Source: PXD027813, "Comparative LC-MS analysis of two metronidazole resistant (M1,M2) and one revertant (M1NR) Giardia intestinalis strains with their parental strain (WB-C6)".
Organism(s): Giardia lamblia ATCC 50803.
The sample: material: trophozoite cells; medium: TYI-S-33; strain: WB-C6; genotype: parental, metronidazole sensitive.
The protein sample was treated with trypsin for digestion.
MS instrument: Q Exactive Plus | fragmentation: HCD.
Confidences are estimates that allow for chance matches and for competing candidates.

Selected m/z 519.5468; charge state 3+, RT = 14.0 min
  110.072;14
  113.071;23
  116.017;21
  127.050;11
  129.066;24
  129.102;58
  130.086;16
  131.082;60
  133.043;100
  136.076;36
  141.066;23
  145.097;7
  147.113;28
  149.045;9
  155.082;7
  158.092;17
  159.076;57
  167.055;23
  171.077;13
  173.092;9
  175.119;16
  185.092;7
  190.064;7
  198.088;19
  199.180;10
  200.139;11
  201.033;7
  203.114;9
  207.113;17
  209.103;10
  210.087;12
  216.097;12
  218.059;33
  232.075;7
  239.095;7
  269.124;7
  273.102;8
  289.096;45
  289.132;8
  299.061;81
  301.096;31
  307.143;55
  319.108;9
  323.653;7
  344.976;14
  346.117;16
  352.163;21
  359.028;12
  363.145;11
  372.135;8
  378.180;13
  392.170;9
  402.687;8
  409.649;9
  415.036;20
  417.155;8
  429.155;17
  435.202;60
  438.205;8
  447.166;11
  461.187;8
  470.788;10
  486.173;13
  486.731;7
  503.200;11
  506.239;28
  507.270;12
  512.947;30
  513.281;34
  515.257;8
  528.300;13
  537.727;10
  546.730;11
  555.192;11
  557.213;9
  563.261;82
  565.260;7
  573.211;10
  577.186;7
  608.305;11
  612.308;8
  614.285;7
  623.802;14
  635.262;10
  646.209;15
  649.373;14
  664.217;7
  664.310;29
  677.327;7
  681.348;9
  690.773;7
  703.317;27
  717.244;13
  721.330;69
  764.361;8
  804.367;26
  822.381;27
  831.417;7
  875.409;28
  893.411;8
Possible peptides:
- GTC(+57.02)GAGC(+57.02)ATGTGAGAC(+57.02)K (99%)
Mods: carbamidomethylation on C3, carbamidomethylation on C7 and carbamidomethylation on C16; Theoretical neutral mass: 1555.6177 Da; Matched intensity: 61%; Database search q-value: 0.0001; Measured neutral mass: 1555.619 Da
Peak labels: 133.043: Imm-C(cam); 563.261: y6; 721.330: y8; 435.202: y4; 131.082: a2; 129.102: y1-H2O; 159.076: b2; 307.143: y2; 289.096: int. C(+57.02)GA; 218.059: int. C(+57.02)G; 301.096: b3-H2O; 664.310: y7; 875.409: y10-H2O; 506.239: y5; 147.113: y1; 703.317: y8-H2O; 822.381: y9; 804.367: y9-H2O; 129.066: int. GA; 141.066: b2-H2O; 352.163: y8-H2O^2+; 198.088: int. GTG-H2O; 429.155: b5-H2O; 130.086: y1-NH3; 346.117: int. C(+57.02)GAG; 646.209: b7-H2O; 486.173: b6-H2O; 378.180: y3; 717.244: b8-H2O; 216.097: int. GTG; 546.730: y12-H2O^2+; 447.166: b5; 319.108: b3; 173.092: int. AT; 438.205: y10-H2O^2+; 402.687: y9-H2O^2+; 289.132: y2-H2O; 893.411: y10; 190.064: int. C(+57.02)G-CO; 323.653: y7-H2O^2+; 155.082: int. AT-H2O; 664.217: b7; 145.097: int. AT-CO; 232.075: int. C(+57.02)A; 690.773: y15-H2O^2+